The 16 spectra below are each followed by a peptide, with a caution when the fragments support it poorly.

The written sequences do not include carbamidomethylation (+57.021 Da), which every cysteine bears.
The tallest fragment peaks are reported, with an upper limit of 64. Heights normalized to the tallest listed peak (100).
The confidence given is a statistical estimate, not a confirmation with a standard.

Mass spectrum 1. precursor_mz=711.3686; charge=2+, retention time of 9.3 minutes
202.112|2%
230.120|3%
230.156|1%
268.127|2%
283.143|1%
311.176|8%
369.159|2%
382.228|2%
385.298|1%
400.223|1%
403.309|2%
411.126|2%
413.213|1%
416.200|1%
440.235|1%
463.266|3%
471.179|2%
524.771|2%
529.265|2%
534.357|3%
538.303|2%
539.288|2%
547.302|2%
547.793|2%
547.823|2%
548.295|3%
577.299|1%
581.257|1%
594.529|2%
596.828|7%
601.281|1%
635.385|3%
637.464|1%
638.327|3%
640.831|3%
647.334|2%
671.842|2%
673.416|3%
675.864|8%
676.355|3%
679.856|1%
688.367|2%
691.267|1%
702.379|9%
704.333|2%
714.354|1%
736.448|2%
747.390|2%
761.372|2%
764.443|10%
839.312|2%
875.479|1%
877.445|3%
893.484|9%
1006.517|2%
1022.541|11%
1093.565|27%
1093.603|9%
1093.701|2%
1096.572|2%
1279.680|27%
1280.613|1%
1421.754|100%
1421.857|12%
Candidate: AASVAEEETMKKK, 0.99
Assignments:
403.309: y3 +KKK
534.357: y4 +M
635.385: y5 +T
764.443: y6 +E
893.484: y7 +E
1022.541: y8 +E
1093.565: y9 +A
596.828: y10++ +V
1279.680: y11 +S
675.864: y12++ +A
400.223: b5
529.265: b6 +E
638.327: b12++
385.298: y3-H2O
875.479: y7-H2O
311.176: b4-H2O
702.379: precursor-H2O++
1421.754: precursor

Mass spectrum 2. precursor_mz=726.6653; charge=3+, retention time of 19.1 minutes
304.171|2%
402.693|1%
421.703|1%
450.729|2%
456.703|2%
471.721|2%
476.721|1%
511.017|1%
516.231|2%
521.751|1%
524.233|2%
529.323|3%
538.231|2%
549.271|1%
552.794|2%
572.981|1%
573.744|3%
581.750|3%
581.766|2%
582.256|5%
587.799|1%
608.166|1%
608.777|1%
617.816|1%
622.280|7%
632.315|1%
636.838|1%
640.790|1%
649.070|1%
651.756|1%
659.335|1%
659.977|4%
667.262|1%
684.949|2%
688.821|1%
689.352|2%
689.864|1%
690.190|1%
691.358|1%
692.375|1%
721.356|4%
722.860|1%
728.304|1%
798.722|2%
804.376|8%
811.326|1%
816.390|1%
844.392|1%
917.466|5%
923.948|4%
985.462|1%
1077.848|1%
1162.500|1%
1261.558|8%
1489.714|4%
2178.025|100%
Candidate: SDEGERHTYSVIDCEPKR, 0.90
Assignments:
529.323: y4
689.352: y5 +C
804.376: y6 +D
402.693: y6++
917.466: y7 +I
923.948: y15++
811.326: b7
456.703: b8++ +T
538.231: b9++ +Y
1162.500: b10 +S
581.750: b10++
1261.558: b11 +V
450.729: y7-NH3++
622.280: b11-H2O++
2178.025: precursor

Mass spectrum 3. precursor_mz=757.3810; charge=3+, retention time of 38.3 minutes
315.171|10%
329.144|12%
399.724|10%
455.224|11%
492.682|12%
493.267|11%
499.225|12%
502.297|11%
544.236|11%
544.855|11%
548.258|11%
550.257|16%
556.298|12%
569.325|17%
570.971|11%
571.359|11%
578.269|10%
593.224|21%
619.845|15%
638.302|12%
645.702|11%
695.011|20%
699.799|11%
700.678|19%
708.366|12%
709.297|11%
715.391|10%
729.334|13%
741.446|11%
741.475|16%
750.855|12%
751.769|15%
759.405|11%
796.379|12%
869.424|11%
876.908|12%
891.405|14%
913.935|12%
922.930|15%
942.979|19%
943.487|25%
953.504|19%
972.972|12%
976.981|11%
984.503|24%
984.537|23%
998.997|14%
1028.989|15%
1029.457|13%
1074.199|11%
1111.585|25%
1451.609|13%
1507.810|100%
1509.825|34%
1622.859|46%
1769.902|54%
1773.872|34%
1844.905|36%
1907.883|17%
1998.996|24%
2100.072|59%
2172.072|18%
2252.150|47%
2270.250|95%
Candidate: VATDNFDPANKIGEGGFGPVHK, 0.90
Assignments:
399.724: y8++
984.503: y10 +GE
1507.810: y15
1622.859: y16 +D
1769.902: y17 +F
1998.996: y19 +DN
2100.072: y20 +T
578.269: b11-H2O++

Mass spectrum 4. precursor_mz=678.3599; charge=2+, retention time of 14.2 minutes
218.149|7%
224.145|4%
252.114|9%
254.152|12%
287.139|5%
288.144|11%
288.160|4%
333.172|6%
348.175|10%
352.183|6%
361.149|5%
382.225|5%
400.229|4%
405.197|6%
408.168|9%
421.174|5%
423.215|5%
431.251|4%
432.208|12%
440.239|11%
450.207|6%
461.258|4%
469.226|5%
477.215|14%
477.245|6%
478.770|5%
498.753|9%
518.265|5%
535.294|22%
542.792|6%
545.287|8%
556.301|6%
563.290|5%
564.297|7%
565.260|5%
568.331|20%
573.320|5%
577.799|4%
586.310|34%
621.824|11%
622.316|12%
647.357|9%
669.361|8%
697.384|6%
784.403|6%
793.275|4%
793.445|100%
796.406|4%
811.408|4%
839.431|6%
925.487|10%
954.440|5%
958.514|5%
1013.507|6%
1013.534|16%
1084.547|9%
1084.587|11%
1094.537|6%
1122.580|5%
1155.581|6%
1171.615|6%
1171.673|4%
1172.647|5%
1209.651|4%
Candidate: IASAGYPQHNVAK, 0.99
Assignments:
218.149: y2 +AK
568.331: y5 +HNV
793.445: y7 +PQ
1013.507: y9 +GY
1084.547: y10 +A
542.792: y10++
1171.615: y11 +S
586.310: y11++
621.824: y12++ +A
400.229: b5
563.290: b6 +Y
498.753: y9-NH3++
577.799: y11-NH3++
254.152: b3-H2O
545.287: b6-H2O
535.294: a6
669.361: precursor-H2O++
287.139: internal ASAG

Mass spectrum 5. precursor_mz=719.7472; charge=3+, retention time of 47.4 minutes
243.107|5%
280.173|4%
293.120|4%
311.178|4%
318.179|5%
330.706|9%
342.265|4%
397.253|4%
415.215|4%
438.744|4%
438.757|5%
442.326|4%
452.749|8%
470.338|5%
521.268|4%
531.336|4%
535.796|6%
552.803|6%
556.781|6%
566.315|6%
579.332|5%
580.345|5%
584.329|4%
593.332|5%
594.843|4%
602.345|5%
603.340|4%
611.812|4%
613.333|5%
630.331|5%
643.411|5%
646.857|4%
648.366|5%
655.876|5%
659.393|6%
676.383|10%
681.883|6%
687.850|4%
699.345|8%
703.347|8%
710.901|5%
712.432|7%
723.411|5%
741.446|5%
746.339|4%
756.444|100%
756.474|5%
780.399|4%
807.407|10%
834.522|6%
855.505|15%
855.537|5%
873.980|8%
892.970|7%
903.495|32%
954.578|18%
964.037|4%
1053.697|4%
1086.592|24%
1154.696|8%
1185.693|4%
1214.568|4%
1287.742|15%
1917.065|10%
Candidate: KVITSDPYVTVVVPQATLAR, 0.90
Assignments:
531.336: y5
659.393: y6 +Q
756.444: y7 +P
855.505: y8 +V
954.578: y9 +V
1154.696: y11 +TV
452.749: b8++
552.803: b10++ +VT
602.345: b11++ +V
723.411: b7-H2O
1086.592: b10-H2O
593.332: b11-H2O++

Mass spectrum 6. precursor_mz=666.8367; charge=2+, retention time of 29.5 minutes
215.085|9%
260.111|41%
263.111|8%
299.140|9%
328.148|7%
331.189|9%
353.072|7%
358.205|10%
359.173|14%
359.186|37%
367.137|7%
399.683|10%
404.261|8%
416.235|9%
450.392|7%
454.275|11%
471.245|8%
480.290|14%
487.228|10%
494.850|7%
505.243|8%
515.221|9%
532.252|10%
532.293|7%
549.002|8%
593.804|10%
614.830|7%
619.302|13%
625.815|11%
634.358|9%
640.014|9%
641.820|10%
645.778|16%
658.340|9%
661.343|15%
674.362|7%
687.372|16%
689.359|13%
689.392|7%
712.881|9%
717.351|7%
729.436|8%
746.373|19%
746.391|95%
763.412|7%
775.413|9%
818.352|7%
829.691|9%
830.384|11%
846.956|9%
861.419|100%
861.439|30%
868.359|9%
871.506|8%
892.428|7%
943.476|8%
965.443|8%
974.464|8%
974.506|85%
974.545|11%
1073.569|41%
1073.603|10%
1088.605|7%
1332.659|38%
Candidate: CVVIDGGELQSR, 0.99
Assignments:
689.359: y6
746.373: y7 +G
861.419: y8 +D
974.506: y9 +I
1073.569: y10 +V
260.111: b2 +CV
359.173: b3 +V
830.384: b8
943.476: b9 +L
331.189: a3
658.340: precursor-NH3++

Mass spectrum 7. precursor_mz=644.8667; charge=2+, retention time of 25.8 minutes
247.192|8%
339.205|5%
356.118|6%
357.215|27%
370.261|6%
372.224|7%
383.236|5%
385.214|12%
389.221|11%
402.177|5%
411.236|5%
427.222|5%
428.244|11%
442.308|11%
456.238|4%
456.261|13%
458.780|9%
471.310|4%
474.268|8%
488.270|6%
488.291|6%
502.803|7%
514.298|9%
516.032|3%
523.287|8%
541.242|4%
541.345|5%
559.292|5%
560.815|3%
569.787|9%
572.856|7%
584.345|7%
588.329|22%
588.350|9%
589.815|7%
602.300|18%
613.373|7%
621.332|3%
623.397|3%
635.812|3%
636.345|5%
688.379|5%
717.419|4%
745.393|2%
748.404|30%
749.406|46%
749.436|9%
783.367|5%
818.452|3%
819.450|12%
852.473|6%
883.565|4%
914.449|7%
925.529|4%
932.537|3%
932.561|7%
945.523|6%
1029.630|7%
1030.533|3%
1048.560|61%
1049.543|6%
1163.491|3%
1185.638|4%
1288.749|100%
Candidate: LKDLAPYVQNK, 0.99
Assignments:
389.221: y3 +QNK
488.291: y4 +V
748.404: y6 +PY
819.450: y7 +A
932.537: y8 +L
588.329: y10++ +KD
357.215: b3 +LKD
541.345: b5 +LA
1030.533: y9-NH3
339.205: b3-H2O
1288.749: precursor

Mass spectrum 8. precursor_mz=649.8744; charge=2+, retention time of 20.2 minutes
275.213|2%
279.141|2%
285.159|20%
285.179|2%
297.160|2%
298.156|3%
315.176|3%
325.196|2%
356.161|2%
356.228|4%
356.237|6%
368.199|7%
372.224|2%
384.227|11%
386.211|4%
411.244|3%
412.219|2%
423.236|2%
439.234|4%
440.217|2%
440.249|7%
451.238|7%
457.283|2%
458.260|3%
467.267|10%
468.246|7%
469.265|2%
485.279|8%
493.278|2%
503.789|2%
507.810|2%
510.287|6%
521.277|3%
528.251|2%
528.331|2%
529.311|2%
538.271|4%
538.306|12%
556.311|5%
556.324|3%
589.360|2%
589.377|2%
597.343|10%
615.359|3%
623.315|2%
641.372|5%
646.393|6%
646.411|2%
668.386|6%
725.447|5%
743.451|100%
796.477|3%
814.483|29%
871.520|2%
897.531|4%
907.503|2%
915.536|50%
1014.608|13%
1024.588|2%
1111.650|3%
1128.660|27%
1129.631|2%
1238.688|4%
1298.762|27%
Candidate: AVNVTAPGGGSLKK, 0.99
Assignments:
275.213: y2 +KK
589.360: y6
646.393: y7 +G
743.451: y8 +P
372.224: y8++
814.483: y9 +A
915.536: y10 +T
458.260: y10++
1014.608: y11 +V
507.810: y11++
1128.660: y12 +N
285.159: b3 +AVN
384.227: b4 +V
485.279: b5 +T
556.311: b6 +A
725.447: y8-H2O
796.477: y9-H2O
897.531: y10-H2O
467.267: b5-H2O
468.246: b5-NH3
538.306: b6-H2O
457.283: a5
641.372: precursor-NH3++
1298.762: precursor
356.161: internal PGGGS

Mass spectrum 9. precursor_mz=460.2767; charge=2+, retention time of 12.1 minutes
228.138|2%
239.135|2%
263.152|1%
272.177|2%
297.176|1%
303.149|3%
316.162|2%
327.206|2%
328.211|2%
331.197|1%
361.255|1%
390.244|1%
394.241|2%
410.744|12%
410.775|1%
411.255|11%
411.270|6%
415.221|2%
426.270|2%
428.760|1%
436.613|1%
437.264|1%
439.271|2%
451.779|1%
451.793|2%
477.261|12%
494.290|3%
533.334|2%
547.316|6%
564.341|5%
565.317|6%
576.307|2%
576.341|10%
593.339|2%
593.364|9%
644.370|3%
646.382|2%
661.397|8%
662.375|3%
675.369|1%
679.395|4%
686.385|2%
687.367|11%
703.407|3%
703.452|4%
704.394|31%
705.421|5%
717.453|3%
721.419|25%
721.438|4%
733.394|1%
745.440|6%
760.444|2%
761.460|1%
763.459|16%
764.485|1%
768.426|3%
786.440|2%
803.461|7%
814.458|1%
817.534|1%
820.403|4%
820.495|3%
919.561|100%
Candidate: VVQVYRR, 0.98
Assignments:
494.290: y3 +YRR
593.364: y4 +V
297.176: y4++
721.419: y5 +Q
820.495: y6 +V
410.744: y6++
327.206: b3 +VVQ
426.270: b4 +V
745.440: b6 +YR
477.261: y3-NH3
576.341: y4-NH3
704.394: y5-NH3
803.461: y6-NH3

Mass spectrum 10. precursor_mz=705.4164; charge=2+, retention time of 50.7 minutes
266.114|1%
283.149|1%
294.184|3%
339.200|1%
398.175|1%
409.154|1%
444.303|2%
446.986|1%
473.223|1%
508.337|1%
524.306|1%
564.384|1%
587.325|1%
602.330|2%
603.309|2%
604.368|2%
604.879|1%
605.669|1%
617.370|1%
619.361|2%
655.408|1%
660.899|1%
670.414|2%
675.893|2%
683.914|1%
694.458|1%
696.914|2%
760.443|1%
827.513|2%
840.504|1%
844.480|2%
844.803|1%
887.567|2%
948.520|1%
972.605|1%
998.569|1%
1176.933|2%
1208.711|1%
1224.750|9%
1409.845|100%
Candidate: ANPLQTLIDLRR, 0.60
Assignments:
444.303: y3 +LRR
1224.750: y10
604.368: y10-NH3++
660.899: y11-H2O++
266.114: b3-NH3
948.520: b9-H2O
696.914: precursor-NH3++

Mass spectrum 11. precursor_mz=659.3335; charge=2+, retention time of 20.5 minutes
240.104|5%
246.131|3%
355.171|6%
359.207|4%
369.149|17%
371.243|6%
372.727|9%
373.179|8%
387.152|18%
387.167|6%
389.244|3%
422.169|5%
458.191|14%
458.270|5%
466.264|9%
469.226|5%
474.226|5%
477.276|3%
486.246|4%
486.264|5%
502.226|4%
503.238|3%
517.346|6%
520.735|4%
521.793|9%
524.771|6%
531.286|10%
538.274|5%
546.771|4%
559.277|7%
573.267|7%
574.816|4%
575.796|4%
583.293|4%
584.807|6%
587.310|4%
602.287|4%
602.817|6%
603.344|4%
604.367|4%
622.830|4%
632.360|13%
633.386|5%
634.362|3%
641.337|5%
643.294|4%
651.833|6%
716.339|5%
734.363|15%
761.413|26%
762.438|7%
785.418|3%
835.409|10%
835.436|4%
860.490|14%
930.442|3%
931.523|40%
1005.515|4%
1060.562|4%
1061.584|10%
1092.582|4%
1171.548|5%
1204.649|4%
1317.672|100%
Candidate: [+42.0106]-AGSEAVEDKEIK, 0.99
Assignments:
389.244: y3 +EIK
517.346: y4 +K
632.360: y5 +D
761.413: y6 +E
860.490: y7 +V
931.523: y8 +A
466.264: y8++
1060.562: y9 +E
602.817: y11++ +GS
387.152: b4
458.191: b5 +A
1171.548: b11
240.104: b3-H2O
369.149: b4-H2O
520.735: b10-H2O++
1317.672: precursor
486.264: internal DKEI

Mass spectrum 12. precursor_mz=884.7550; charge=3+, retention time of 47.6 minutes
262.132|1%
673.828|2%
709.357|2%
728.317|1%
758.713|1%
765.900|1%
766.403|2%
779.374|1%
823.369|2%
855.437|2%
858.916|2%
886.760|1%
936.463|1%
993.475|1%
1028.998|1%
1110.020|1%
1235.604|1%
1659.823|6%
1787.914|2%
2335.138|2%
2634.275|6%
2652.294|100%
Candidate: LGFNFDLNKHCAIEGAASCLGTEK, 0.60
Assignments:
936.463: y9
993.475: y10 +G
1235.604: y12 +IE
2335.138: y21
673.828: b11++
709.357: b12++ +A
765.900: b13++ +I
1659.823: b14 +E
858.916: b15++ +G
1110.020: b20++
1028.998: y19-NH3++
2652.294: precursor
766.403: b13++ 13C

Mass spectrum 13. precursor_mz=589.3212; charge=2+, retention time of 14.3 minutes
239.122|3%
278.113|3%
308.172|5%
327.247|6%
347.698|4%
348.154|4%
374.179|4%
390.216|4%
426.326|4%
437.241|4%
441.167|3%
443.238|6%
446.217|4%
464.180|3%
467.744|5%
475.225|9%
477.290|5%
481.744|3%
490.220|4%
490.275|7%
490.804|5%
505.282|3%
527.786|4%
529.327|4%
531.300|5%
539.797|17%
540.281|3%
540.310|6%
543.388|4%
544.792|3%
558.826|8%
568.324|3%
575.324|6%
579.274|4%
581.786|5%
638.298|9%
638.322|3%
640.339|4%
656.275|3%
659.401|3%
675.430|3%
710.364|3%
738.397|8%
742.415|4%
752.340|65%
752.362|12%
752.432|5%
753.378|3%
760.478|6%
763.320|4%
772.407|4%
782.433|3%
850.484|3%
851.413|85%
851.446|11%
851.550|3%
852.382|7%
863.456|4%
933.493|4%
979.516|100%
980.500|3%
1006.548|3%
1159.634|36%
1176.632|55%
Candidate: VVKVNYANDR, 0.90
Assignments:
475.225: y4
638.298: y5 +Y
752.340: y6 +N
851.413: y7 +V
481.744: y8-NH3++
464.180: internal YAND

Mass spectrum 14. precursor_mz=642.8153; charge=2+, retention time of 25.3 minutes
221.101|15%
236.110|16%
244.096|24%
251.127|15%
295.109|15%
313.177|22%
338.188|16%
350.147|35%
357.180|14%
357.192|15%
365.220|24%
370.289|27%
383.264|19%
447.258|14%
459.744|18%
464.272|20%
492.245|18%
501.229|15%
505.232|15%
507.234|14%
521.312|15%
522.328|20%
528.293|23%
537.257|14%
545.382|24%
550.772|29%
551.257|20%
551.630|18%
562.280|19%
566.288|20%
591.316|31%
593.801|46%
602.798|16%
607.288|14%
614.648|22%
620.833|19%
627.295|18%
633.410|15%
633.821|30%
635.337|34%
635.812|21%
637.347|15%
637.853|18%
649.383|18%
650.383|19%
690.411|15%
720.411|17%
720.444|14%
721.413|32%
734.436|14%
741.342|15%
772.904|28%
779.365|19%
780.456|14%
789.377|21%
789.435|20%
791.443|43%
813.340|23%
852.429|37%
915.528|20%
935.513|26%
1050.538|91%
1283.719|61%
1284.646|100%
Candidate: YADGSAAQGVFAK, 0.99
Assignments:
365.220: y3 +FAK
521.312: y5 +GV
649.383: y6 +Q
720.411: y7 +A
791.443: y8 +A
935.513: y10 +GS
1050.538: y11 +D
447.258: y4-NH3
459.744: y10-NH3++
633.821: precursor-H2O++

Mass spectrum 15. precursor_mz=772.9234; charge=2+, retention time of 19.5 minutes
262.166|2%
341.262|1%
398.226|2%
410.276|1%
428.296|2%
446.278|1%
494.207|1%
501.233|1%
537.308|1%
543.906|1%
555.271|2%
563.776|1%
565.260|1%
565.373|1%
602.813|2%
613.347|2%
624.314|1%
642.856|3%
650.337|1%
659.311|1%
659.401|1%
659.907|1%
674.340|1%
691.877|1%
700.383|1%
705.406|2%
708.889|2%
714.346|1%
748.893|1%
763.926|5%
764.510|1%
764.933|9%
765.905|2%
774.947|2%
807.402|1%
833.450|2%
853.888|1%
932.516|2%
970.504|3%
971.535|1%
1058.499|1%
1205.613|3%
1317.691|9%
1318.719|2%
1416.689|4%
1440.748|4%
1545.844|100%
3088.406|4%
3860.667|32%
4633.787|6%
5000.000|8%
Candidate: KVLSFEEVSKHNK, 0.90
Assignments:
613.347: y5
970.504: y8 +EEV
1317.691: y11 +LSF
708.889: y12++ +V
341.262: b3 +KVL
833.450: b7
932.516: b8 +V
642.856: b11++ +SKH
650.337: y11-H2O++
410.276: b4-H2O
763.926: precursor-H2O++

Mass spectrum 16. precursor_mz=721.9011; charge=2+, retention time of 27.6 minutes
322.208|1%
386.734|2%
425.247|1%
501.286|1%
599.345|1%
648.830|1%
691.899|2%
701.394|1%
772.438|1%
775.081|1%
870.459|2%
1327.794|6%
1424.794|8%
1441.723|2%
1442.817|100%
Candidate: DLLTLDEKSPRR, 0.60
Assignments:
772.438: y6
1327.794: y11
870.459: y7-NH3
599.345: y10-NH3++
425.247: b4-H2O

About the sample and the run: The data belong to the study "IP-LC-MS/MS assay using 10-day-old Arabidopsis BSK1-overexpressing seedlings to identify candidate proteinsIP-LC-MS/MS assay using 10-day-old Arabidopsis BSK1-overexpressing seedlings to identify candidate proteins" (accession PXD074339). This one is from Arabidopsis thaliana. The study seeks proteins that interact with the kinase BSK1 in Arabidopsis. Experimental condition: material: seedlings; time: 10 days; extract: anti-GFP immunoprecipitation. Digestion protease: trypsin. Spectra were recorded on timsTOF Pro using CID fragmentation.